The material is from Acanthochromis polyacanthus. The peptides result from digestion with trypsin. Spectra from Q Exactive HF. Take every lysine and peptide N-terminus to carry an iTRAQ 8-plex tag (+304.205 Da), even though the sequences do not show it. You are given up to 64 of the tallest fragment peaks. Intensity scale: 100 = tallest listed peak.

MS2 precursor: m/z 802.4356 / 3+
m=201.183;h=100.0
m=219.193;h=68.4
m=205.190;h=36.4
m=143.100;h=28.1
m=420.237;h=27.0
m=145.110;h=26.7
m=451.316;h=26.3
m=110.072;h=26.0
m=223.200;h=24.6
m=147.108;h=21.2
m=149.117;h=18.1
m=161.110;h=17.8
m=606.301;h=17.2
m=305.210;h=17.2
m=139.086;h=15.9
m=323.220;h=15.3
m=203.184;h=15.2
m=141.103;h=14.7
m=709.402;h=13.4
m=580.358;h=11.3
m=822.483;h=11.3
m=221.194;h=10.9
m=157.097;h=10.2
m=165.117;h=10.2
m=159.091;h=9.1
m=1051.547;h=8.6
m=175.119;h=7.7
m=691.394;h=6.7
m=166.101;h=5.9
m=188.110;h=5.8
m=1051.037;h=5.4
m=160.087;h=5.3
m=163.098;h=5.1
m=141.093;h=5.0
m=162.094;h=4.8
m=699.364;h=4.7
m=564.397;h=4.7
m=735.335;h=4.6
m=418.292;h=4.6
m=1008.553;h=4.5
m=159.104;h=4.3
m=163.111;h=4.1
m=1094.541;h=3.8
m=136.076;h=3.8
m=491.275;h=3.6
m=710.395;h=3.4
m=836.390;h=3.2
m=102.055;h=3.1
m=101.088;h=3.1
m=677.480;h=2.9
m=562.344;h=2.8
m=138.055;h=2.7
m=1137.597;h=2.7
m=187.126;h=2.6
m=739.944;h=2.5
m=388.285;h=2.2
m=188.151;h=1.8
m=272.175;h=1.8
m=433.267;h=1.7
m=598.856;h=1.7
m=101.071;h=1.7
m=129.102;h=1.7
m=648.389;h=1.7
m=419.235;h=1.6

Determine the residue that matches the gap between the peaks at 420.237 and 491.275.
The gap comes to 71.038. The residue that fits is alanine (A), residue mass 71.037.

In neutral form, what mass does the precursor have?
Neutral mass = 3 × (m/z − 1.00728) = 2404.285 Da.

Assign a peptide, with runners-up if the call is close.
DADETKEWIEEK
Posterior probability: 0.99

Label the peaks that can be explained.
- 451.32: y1
- 580.36: y2
- 709.40: y3
- 822.48: y4
- 1008.55: y5
- 1137.60: y6
- 420.24: b1
- 491.28: b2
- 606.30: b3
- 735.34: b4
- 836.39: b5
- 699.36: b7^2
- 562.34: y2-H2O
- 691.39: y3-H2O
- 102.06: immonium E
- 159.09: immonium W
- 305.21: cleaved tag

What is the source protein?
Spectrin alpha chain, non-erythrocytic 1 (A0A3Q1EVZ1), residues 1123 to 1134.

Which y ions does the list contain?
y1, y2, y3, y4, y5 and y6.

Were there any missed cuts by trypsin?
The count is 1, after K6.